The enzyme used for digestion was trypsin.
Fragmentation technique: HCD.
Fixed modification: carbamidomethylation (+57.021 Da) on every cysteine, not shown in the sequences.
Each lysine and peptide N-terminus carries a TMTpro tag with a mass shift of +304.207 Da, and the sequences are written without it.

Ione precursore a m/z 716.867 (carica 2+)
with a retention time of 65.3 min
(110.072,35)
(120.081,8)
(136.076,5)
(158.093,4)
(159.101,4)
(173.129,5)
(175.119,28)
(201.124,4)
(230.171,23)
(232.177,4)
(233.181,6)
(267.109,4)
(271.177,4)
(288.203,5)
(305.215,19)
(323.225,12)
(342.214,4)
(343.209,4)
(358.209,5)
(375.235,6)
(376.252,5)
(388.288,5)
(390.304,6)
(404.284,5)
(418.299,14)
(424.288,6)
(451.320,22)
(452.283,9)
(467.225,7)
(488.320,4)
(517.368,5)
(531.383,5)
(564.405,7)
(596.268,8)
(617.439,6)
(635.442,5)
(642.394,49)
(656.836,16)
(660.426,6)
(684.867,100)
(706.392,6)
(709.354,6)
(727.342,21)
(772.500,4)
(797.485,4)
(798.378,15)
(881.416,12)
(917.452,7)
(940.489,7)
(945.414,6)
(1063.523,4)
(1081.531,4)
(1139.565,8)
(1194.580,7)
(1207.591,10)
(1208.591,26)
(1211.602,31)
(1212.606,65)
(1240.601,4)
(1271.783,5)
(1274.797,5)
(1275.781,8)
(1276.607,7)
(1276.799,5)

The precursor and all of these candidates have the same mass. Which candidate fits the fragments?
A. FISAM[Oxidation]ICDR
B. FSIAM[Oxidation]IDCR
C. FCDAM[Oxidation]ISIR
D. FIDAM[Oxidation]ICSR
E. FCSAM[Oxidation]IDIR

Result: C, FCDAM[Oxidation]ISIR.

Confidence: 0.99
Explained peaks: y1 = 175.119, y2 = 288.203, y3 = 375.235, y4 = 488.320, y6 = 706.392, b1 = 452.283, b3 = 727.342, b4 = 798.378, b5 = 945.414, y1-NH3 = 158.093, y2-NH3 = 271.177, y3-NH3 = 358.209, y6-CH4SO = 642.394, y8-CH4SO = 917.452, b5-CH4SO = 881.416, b7-CH4SO = 1081.531, b8-H2O = 1240.601, a1 = 424.288, p-CH4SO 2+ = 684.867, imm. F = 120.081, whole tag = 305.215